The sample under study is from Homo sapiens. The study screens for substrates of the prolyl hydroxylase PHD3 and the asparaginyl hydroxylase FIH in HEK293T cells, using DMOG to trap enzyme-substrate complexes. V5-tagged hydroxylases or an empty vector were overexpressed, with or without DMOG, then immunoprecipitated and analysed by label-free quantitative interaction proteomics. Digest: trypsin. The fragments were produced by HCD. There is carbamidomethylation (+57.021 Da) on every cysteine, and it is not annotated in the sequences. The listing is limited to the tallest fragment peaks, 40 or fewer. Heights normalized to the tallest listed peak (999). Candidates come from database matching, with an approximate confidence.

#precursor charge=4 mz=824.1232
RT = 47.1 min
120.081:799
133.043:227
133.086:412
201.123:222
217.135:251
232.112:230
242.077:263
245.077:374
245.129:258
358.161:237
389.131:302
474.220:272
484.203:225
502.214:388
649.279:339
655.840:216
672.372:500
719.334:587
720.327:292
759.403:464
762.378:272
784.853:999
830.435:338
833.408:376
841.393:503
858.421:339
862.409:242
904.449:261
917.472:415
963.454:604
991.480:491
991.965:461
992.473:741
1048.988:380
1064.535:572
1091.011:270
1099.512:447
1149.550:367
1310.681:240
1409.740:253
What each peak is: immonium F (120.081); immonium C(cam) (133.043); VT internal (201.123); PF-CO internal (217.135); b3-H2O (242.077); DE internal (245.077); PF internal (245.129); DEL internal (358.161); b4 (389.131); a5 (474.220); b5-H2O (484.203); b5 (502.214); b6 (649.279); y15 2+ (719.334); y7 (762.378); y16 2+ (784.853); y8 (833.408); y17 2+ (841.393); y9 (904.449); y19 2+ (963.454); y10 (991.480); y20 2+ (991.965); y20 2+ isotope (992.473); y21 2+ (1048.988); y22 2+ (1099.512); y12 (1149.550)
Putative peptide: GSDELFSTCVTNGPFIMSSNSASAANGNDSKK
ID confidence: 0.90
Mods: only the fixed ones | Formula: C135H213N39O53S2 | Intensity explained: 69% | Backbone bonds with an ion: 15 of 31